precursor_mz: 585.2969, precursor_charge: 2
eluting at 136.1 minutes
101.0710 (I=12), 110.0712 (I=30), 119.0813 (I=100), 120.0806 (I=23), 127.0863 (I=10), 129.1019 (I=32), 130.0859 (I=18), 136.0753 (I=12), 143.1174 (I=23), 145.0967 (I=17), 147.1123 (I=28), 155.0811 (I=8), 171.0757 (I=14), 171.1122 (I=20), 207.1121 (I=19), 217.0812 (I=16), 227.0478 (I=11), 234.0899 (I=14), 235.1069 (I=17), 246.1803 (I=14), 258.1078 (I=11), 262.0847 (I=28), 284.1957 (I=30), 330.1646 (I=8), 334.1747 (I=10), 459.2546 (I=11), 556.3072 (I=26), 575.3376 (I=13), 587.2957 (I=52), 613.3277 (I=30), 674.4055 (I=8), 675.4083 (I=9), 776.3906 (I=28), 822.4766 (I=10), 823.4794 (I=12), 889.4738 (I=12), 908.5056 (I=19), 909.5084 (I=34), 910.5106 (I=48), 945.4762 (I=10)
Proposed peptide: TC(+57.02)SFVSEIVK
How sure: very strong, 99%
Molecular formula: C51H84N12O17S | Error: -0.5 ppm | Matched intensity: 23% | Bond coverage: 5 of 9 | Precursor neutral mass: 1168.579 Da | Order taken from the database: T1-C2, S3-F4, S6-I8
Assignments: y1-H2O = 129.1019, b2 = 262.0847, y1 = 147.1123, imm(F) = 120.0806, y8 = 908.5056, y1-NH3 = 130.0859, a2 = 234.0899, y2 = 246.1803, y5 = 575.3376, y6 = 674.4055

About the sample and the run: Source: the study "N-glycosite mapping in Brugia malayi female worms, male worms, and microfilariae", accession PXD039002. The analysed material came from Brugia malayi. Experimental condition: material: whole worms; time: adult male; treatment: PNGase F deglycosylation in 18O water; extract: total tryptic peptides (no enrichment). For digestion, trypsin was used. Run on Q Exactive.